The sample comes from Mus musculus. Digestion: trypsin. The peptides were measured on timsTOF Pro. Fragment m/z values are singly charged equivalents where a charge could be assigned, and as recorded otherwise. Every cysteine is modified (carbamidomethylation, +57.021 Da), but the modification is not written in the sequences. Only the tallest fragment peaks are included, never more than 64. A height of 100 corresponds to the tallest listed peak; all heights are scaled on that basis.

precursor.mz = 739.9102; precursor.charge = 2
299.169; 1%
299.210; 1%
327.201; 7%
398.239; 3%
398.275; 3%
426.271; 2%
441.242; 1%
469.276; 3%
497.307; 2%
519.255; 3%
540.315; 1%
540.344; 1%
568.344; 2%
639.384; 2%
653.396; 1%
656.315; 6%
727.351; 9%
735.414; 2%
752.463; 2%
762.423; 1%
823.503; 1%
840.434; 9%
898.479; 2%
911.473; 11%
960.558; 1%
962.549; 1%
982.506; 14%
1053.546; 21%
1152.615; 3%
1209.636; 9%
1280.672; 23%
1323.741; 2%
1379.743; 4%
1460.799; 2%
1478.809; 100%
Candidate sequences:
* VVAGVAAALAHK[Lactyl]YH (prob. 90%)
Modifications: lactylation on K12; Molecular formula: C68H107N19O18; Precursor error: +1.1 ppm; Explained intensity: 93%; Cleavages seen: 12 of 13; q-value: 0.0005; Residues whose order the peaks leave open: K12-Y13
Ion assignments:
519.255	y3
656.315	y4
727.351	y5
840.434	y6
911.473	y7
982.506	y8
1053.546	y9
1152.615	y10
1209.636	y11
1280.672	y12
1379.743	y13
327.201	b4
426.271	b5
497.307	b6
568.344	b7
639.384	b8
752.463	b9
823.503	b10
960.558	b11
1323.741	b13
398.275	a5
1478.809	precursor
299.169	AGVA internal